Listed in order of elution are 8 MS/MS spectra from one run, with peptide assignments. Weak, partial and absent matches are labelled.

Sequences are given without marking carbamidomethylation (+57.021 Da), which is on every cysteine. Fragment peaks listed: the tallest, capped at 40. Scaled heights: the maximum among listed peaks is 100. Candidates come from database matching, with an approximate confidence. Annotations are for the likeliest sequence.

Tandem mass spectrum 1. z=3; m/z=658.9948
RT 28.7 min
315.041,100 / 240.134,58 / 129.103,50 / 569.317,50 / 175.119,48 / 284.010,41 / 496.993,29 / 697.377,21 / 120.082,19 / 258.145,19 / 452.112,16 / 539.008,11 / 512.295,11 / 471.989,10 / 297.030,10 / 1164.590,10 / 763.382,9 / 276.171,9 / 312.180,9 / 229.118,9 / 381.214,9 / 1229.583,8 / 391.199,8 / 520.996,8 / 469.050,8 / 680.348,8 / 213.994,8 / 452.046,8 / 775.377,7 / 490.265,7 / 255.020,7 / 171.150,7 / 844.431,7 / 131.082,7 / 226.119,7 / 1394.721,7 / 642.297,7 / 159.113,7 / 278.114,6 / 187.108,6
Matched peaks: y1 +R at 175.119, y2 +H at 312.180, y4 +TV at 512.295, y5 +G at 569.317, y6 +Q at 697.377, b3 +ASV at 258.145, y6-17 at 680.348, b3-18 at 240.134, a2 at 131.082, internal FKD at 391.199, internal VFKD at 490.265, Imm-F at 120.082
Shortlist:
#1 ASVVFKDPTGEM(+15.99)QGTVHR 90%
Modified residues: oxidation on M12 | Residues whose order the peaks leave open: A1-V3, V4-M12, T15-V16

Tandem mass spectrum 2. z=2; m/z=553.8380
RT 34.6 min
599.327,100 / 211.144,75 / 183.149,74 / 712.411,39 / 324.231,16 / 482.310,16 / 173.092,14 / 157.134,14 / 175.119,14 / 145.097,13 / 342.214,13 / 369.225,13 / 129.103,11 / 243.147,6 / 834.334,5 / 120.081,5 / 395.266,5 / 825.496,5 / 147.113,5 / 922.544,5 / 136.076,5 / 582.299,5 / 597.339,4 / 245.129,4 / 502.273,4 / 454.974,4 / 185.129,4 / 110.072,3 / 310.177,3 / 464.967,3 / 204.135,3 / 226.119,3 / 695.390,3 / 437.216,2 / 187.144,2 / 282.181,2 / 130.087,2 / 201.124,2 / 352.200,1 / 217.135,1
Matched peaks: y1 +R at 175.119, y4 +AQQ at 502.273, y5 +P at 599.327, y6 +L at 712.411, y7 +I at 825.496, y8 +P at 922.544, b2 +AI at 185.129, b3 +P at 282.181, b4 +I at 395.266, y5-17 at 582.299, y6-17 at 695.390, a2 at 157.134, internal IPI at 324.231
Shortlist:
#1 AIPILPAQQR 99%
Modified residues: none | Residues whose order the peaks leave open: A1-I2, A7-Q9

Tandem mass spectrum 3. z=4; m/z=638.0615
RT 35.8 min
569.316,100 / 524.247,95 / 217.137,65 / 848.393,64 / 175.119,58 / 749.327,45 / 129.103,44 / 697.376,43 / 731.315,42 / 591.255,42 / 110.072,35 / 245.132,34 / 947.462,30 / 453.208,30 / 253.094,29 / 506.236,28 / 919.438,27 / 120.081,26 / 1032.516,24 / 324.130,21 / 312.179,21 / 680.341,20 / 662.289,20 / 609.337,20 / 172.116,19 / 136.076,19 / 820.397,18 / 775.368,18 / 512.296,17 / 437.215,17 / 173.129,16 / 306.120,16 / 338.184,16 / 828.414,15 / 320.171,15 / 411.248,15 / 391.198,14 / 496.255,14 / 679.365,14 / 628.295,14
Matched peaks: y1 +R at 175.119, y2 +H at 312.179, y3 +V at 411.248, y4 +T at 512.296, y5 +G at 569.316, y6 +Q at 697.376, y7 +M at 828.414, b5 at 591.255, b6 +A at 662.289, b7 +S at 749.327, b8 +V at 848.393, b9 +V at 947.462, y6-18 at 679.365, y6-17 at 680.341, b7-18 at 731.315, a8 at 820.397, internal TVH-18 at 320.171, internal TVH at 338.184, internal FKD at 391.198, Imm-H at 110.072, Imm-F at 120.081
Shortlist:
#1 RSTMDASVVFKDPTGEMQGTVHR 99%
Modified residues: none | Residues whose order the peaks leave open: R1-D5, F10-E16

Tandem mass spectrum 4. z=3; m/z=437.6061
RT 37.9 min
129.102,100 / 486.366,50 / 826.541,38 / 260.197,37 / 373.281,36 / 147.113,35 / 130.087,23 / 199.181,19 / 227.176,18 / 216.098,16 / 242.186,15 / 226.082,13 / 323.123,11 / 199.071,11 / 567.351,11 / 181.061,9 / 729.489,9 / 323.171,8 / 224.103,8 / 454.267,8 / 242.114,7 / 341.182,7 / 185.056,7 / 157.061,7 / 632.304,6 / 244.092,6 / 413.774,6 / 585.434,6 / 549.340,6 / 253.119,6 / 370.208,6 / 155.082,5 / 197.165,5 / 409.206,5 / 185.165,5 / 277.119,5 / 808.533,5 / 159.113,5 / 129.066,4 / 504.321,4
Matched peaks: y1 +K at 147.113, y2 +L at 260.197, y3 +L at 373.281, y4 +L at 486.366, y5 +V at 585.434, y7 +GS at 729.489, y8 +P at 826.541, y8^2 at 413.774, b2 +NE at 244.092, y1-18 at 129.102, y1-17 at 130.087, y2-18 at 242.186, y8-18 at 808.533, b2-18 at 226.082, a2 at 216.098, internal PG at 155.082, internal LL-28 at 199.181, internal PGS-18 at 224.103, internal LL at 227.176, internal PGS at 242.114, internal PGSV at 341.182, internal KPGS at 370.208, internal PGSVL at 454.267, internal PGSVLL at 567.351
Shortlist:
#1 NELKPGSVLLLK 99%
Modified residues: none | Residues whose order the peaks leave open: N1-E2, L3-K4, G6-S7

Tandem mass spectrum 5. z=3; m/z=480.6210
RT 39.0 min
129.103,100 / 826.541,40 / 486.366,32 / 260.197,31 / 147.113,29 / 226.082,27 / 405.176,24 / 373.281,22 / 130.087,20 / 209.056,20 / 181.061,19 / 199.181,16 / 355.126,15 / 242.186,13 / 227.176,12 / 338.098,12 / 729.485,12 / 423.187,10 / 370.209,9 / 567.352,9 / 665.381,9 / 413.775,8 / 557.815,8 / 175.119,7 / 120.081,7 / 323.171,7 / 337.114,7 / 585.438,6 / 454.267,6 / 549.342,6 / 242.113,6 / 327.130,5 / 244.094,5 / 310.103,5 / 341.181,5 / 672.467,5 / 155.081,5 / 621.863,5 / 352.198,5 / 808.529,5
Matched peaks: y1 +K at 147.113, y2 +L at 260.197, y3 +L at 373.281, y4 +L at 486.366, y5 +V at 585.438, y6 +S at 672.467, y7 +G at 729.485, y8 +P at 826.541, y8^2 at 413.775, b2 +Q(+0.98)N at 244.094, y1-18 at 129.103, y1-17 at 130.087, y2-18 at 242.186, y8-18 at 808.529, b2-18 at 226.082, b3-18 at 355.126, internal PG at 155.081, internal LL-28 at 199.181, internal LL at 227.176, internal PGS at 242.113, internal PGSV at 341.181, internal KPGS at 370.209, internal PGSVL at 454.267, internal PGSVLL at 567.352
Shortlist:
#1 Q(+0.98)NELKPGSVLLLK 75%
#2 QN(+0.98)ELKPGSVLLLK 25%

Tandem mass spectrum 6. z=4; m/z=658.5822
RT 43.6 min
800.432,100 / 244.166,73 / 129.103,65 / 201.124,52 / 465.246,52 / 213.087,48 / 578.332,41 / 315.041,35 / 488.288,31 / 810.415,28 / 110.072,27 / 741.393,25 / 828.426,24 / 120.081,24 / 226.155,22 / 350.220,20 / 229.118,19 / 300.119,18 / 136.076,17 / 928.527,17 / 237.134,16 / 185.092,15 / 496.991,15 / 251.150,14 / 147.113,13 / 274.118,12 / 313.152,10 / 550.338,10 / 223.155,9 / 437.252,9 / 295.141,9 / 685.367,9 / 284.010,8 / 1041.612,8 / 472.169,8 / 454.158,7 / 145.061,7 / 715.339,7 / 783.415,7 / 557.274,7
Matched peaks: y1 +K at 147.113, y2 +P at 244.166, y4 +PF at 488.288, y7 +PSQ at 800.432, y8 +K at 928.527, y9 +L at 1041.612, b2 +N(+0.98)L at 229.118, b4 +VH at 465.246, b5 +I at 578.332, b6 +Y at 741.393, b7 +S at 828.426, y1-18 at 129.103, y2-18 at 226.155, y6-18 at 685.367, b7-18 at 810.415, a2 at 201.124, a4 at 437.252, a5 at 550.338, internal SG at 145.061, internal SP at 185.092, internal PD at 213.087, internal HI-28 at 223.155, internal VH at 237.134, internal HI at 251.150, internal PSQ-18 at 295.141, internal SPD at 300.119, internal PSQ at 313.152, internal LVH at 350.220, internal PDSGD at 472.169, internal PSQPF at 557.274, Imm-H at 110.072, Imm-F at 120.081, Imm-Y at 136.076
Shortlist:
#1 N(+0.98)LVHIYSPDSGDGSFLKPSQPFPK 90%
Modified residues: deamidation on N1 | Residues whose order the peaks leave open: N1-L2, V3-H4, P8-F15, P18-Q20, P21-F22

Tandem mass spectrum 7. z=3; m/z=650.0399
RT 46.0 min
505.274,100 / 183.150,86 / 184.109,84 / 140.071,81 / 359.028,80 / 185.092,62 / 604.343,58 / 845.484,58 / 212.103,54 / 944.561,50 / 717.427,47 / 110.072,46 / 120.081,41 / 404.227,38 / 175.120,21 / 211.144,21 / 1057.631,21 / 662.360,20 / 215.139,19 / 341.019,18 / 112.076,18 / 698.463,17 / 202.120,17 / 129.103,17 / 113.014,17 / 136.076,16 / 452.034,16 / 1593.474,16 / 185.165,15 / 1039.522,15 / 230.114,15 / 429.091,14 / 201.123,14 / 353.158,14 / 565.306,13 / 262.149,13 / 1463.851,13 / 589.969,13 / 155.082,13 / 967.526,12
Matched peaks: y1 +R at 175.120, y2 +S at 262.149, y4 +AA at 404.227, y5 +T at 505.274, y6 +V at 604.343, y7 +L at 717.427, y8 +Q at 845.484, y9 +V at 944.561, y10 +L at 1057.631, b2 +QT at 230.114, b2-18 at 212.103, a2 at 202.120, internal PI-28 at 183.150, internal VT at 201.123, internal PI at 211.144, internal TNH at 353.158, internal PIVTNH at 662.360, Imm-H at 110.072
Shortlist:
#1 QTPIVTNHLVQLVTAASR 99%
Modified residues: none | Residues whose order the peaks leave open: Q1-T2, P3-H8

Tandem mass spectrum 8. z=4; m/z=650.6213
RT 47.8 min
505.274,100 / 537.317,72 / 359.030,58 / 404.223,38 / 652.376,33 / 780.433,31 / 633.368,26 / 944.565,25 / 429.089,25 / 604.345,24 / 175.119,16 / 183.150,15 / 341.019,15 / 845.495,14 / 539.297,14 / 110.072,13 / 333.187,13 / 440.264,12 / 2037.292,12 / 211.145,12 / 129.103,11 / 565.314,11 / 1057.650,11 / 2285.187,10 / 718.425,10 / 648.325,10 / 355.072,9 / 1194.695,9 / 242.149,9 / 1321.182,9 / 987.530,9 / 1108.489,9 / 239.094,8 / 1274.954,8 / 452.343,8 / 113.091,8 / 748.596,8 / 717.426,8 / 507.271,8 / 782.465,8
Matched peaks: y1 +R at 175.119, y3 +AS at 333.187, y4 +A at 404.223, y5 +T at 505.274, y6 +V at 604.345, y7 +L at 717.426, y8 +Q at 845.495, y9 +V at 944.565, y10 +L at 1057.650, y11 +H at 1194.695, b6 at 539.297, b7 +L at 652.376, b8 +Q at 780.433, b11-18^2 at 537.317, internal PI-28 at 183.150, internal PI at 211.145, internal LQ at 242.149, Imm-H at 110.072
Shortlist:
#1 KGPQGALQTPIVTNHLVQLVTAASR 99%
Modified residues: none | Residues whose order the peaks leave open: K1-A6, T9-N14, A23-S24

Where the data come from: The sample is from Homo sapiens. Ions fragmented via HCD.